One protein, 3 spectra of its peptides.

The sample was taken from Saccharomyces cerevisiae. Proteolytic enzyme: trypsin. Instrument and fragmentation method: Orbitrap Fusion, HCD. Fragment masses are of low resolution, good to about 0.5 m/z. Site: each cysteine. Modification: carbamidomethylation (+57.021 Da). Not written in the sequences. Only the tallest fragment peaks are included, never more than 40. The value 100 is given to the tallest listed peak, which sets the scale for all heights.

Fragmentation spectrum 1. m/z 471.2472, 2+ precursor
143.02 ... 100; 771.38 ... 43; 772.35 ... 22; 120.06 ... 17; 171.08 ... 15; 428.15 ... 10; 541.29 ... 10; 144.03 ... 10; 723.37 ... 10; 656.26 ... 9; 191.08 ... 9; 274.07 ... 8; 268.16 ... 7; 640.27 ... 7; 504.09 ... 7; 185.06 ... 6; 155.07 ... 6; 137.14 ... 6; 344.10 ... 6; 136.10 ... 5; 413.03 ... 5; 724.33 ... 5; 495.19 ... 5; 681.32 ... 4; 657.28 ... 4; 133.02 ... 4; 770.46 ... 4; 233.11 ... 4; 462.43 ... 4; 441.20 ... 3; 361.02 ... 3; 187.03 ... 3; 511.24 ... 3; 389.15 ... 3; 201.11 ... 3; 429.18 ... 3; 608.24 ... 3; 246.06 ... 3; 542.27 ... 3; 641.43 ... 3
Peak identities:
| m/z | ion |
|---|---|
| 155.07 | y(1) |
| 428.15 | y(3) |
| 541.29 | y(4) |
| 771.38 | y(6) |
| 171.08 | b(2) |
| 137.14 | y(1)-18 |
| 143.02 | a(2) |
| 656.26 | y(5) or b(6)-18 |
| 429.18 | y(3) isotope |
| 542.27 | y(4) isotope |
| 772.35 | y(6) isotope |
First choice: GIDDLCLK[Label:13C(6)15N(2)] (firm)

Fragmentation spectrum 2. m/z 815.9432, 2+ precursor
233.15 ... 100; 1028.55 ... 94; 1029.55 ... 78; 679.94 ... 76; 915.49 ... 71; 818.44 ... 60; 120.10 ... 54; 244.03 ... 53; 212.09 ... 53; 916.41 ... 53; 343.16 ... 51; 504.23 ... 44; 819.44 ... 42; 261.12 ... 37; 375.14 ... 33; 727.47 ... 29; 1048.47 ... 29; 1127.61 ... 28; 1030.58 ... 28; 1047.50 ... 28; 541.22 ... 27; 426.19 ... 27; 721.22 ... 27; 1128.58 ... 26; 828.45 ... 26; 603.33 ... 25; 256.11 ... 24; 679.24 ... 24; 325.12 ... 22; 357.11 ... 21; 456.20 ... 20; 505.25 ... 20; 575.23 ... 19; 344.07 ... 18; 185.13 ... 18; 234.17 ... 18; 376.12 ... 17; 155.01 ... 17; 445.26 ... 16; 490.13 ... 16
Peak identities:
| m/z | ion |
|---|---|
| 155.01 | y(1) |
| 212.09 | y(2) |
| 325.12 | y(3) |
| 426.19 | y(4) |
| 541.22 | y(5) |
| 727.47 | y(7) |
| 828.45 | y(8) |
| 915.49 | y(9) |
| 1028.55 | y(10) |
| 1127.61 | y(11) |
| 261.12 | b(2) |
| 375.14 | b(3) |
| 504.23 | b(4) |
| 603.33 | b(5) |
| 357.11 | b(3)-18 |
| 233.15 | a(2) |
| 575.23 | a(5) |
| 505.25 | b(4) isotope |
| 916.41 | y(9) isotope |
| 1029.55 | y(10) isotope |
First choice: FINEVLSTSVDTLGK[Label:13C(6)15N(2)] (firm)

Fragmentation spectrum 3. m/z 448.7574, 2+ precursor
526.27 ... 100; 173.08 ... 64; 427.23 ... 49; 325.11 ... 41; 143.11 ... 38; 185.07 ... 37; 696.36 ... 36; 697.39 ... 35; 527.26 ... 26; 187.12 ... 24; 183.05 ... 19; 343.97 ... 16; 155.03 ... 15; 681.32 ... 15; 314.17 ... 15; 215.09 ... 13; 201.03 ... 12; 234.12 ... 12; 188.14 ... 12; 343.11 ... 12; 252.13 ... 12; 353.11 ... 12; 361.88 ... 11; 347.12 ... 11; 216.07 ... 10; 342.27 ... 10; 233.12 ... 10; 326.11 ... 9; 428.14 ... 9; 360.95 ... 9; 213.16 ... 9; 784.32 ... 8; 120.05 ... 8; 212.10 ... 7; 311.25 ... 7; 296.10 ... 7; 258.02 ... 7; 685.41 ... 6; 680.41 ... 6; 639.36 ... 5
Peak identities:
| m/z | ion |
|---|---|
| 185.07 | y(1) |
| 314.17 | y(2) |
| 427.23 | y(3) |
| 526.27 | y(4) |
| 639.36 | y(5) |
| 696.36 | y(6) |
| 201.03 | b(2) |
| 258.02 | b(3) |
| 296.10 | y(2)-18 |
| 311.25 | y(5)-18(2+) |
| 183.05 | b(2)-18 |
| 353.11 | b(4)-18 |
| 173.08 | a(2) |
| 343.11 | a(4) |
| 428.14 | y(3) isotope |
| 527.26 | y(4) isotope |
First choice: EAGIVLER[Label:13C(6)15N(4)] (firm)

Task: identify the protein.
T-complex protein 1 subunit alpha (TCP1, P12612).

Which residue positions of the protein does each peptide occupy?
FINEVLSTSVDTLGK (139-153), EAGIVLER (277-284), GIDDLCLK (301-308).

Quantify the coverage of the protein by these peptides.
31 of 559 residues (6%).